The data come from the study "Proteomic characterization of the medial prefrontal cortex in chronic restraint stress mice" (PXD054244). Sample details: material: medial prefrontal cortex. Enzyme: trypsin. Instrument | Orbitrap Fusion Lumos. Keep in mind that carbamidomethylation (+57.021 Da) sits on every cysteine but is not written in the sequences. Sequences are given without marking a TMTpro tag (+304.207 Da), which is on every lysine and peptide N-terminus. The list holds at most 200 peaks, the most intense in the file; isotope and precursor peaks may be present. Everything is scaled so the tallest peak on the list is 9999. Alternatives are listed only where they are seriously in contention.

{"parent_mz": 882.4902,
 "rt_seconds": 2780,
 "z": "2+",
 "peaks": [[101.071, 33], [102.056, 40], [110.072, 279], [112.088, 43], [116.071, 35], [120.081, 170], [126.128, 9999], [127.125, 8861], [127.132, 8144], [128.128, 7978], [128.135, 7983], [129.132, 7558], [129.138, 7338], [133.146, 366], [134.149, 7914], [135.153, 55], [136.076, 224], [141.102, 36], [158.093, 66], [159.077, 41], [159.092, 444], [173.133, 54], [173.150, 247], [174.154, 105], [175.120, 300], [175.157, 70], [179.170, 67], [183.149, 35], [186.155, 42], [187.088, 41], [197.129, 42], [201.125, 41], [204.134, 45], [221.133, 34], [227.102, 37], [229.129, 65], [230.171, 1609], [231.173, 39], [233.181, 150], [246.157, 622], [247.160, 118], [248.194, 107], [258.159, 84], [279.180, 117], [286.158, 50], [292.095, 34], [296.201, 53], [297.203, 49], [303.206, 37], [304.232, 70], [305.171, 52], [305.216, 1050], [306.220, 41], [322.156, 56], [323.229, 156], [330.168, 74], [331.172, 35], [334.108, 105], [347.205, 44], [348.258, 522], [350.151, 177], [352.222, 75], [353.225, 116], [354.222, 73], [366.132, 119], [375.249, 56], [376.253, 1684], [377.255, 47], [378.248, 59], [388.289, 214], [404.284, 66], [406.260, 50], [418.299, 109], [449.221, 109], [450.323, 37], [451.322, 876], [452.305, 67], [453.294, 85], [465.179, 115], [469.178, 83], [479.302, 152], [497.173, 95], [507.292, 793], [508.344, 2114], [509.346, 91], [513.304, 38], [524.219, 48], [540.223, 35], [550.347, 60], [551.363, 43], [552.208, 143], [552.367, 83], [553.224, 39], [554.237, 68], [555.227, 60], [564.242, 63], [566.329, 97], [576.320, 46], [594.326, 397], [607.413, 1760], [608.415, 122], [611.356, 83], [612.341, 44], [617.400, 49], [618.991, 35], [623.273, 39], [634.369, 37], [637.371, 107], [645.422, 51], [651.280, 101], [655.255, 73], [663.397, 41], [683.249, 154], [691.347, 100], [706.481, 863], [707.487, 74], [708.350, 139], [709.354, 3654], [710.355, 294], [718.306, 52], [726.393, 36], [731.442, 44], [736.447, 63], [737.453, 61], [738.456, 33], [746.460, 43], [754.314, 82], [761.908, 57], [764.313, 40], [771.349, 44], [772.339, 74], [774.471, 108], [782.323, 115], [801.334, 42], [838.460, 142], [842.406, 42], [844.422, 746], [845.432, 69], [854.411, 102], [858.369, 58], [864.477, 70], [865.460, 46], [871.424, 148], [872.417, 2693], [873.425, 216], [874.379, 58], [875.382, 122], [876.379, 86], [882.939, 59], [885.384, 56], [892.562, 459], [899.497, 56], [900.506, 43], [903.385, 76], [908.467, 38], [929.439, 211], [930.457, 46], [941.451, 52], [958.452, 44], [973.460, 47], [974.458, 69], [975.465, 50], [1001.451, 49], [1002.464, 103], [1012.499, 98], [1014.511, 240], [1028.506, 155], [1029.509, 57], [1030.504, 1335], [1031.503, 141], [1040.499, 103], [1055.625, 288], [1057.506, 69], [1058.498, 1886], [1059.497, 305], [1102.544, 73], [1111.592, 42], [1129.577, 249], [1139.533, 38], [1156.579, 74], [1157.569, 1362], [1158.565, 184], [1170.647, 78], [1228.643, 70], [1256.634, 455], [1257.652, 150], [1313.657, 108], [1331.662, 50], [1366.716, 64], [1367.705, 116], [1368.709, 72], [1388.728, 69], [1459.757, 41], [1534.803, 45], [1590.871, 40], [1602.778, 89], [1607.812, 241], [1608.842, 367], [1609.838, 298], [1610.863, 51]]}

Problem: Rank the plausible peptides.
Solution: AMSDYWVVGK, 99%

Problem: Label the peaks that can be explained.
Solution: 126.13 is tag reporter | 127.13 is tag reporter | 127.13 is tag reporter | 128.14 is tag reporter | 128.13 is tag reporter | 134.15 is tag reporter | 129.13 is tag reporter | 129.14 is tag reporter | 709.35 is b4 | 872.42 is b5 | 508.34 is y2 | 1058.50 is b6 | 607.41 is y3 | 376.25 is b1 | 1157.57 is b7 | 1030.50 is a6 | 305.22 is cleaved tag | 451.32 is y1 | 706.48 is y4 | 507.29 is b2 | 844.42 is a5 | 348.26 is a1 | 892.56 is y5 | 1256.63 is b8 | 159.09 is immonium W | 594.33 is b3 | 133.15 is tag reporter | 1059.50 is b6 13C | 710.36 is b4 13C | 1055.63 is y6 | 1129.58 is a7 | 136.08 is immonium Y | 873.43 is b5 13C | 1158.57 is b7 13C | 350.15 is internal YW | 479.30 is a2 | 552.21 is internal SDYW | 1031.50 is a6 13C | 608.42 is y3 13C | 366.13 is internal SDY | 465.18 is internal DYW | 449.22 is internal YWV | 1313.66 is b9 | 334.11 is internal MSD | 854.41 is b5-H2O | 691.35 is b4-H2O | 566.33 is a3 | 497.17 is internal MSDY | 509.35 is y2 13C | 258.16 is internal WV-CO | 1170.65 is y7 | 707.49 is y4 13C | 1228.64 is a8 | 845.43 is a5 13C | 1388.73 is y9 | 322.16 is internal YW-CO | 135.15 is tag reporter | 286.16 is internal WV | 377.26 is b1 13C | 576.32 is b3-H2O | 306.22 is cleaved tag 13C

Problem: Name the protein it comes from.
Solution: Vacuolar fusion protein CCZ1 homolog (Ccz1, Q8C1Y8), residues 431 to 440.

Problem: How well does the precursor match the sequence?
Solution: Against the calculated m/z of 882.4859, the error is +4.8 ppm.

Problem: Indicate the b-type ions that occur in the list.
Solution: b1, b2, b3, b4, b5, b6, b7, b8 and b9.

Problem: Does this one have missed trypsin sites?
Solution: Zero missed sites.